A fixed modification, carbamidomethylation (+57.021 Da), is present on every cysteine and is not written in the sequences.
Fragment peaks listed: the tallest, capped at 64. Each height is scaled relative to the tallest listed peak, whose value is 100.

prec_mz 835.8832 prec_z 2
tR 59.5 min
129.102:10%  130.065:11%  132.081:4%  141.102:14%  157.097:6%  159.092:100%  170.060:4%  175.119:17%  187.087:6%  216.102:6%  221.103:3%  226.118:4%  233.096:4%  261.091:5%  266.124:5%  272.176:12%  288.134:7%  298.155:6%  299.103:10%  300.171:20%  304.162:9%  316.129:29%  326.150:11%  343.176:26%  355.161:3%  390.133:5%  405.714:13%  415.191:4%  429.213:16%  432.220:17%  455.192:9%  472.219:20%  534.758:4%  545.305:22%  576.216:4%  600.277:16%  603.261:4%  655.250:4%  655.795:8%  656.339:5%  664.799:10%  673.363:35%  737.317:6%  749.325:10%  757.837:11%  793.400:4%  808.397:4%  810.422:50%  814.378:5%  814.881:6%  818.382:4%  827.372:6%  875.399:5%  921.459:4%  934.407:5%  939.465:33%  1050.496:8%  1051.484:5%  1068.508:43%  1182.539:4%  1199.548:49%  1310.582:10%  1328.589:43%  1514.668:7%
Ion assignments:
mz,ion
175.119,y(1) +R
304.162,y(2) +E
432.220,y(3) +Q
545.305,y(4) +L
673.363,y(5) +Q
810.422,y(6) +H
405.714,y(6)++
939.465,y(7) +E
1068.508,y(8) +E
534.758,y(8)++
1199.548,y(9) +M
600.277,y(9)++
1328.589,y(10) +E
664.799,y(10)++
1514.668,y(11) +W
757.837,y(11)++
157.097,b(1) +[Carbamyl]-L
343.176,b(2) +W
472.219,b(3) +E
603.261,b(4) +M
415.191,y(3)-NH3
656.339,y(5)-NH3
793.400,y(6)-NH3
921.459,y(7)-H2O
1050.496,y(8)-H2O
1051.484,y(8)-NH3
1310.582,y(10)-H2O
655.795,y(10)-H2O++
749.325,y(11)-NH3++
129.102,a(1)
827.372,prec-NH3++
233.096,internal-EM-CO
261.091,internal-EM
266.124,internal-HQ
288.134,internal-WE-CO
316.129,internal-WE
390.133,internal-EME
576.216,internal-WEME
159.092,W immonium
Matches:
* [Carbamyl]-LWEMEEHQLQER [confident, 99%]
Modified residues: carbamylation on the N-terminus
Molecular formula: C71H107N21O24S
Precursor mass error: -0.0 ppm
Share of listed intensity explained: 79%
Bonds covered: 11 of 11
Organism: Homo sapiens
Precursor neutral mass: 1669.752 Da

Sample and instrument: Species of origin: Homo sapiens. The sample: clinical group: histologically normal; time: adult; material: monocytes; extract: basic reversed-phase peptide fractionation; method: basic reversed-phase fractionation, LTQ Orbitrap Elite; fraction: 17. The technique used to fragment the peptides was HCD.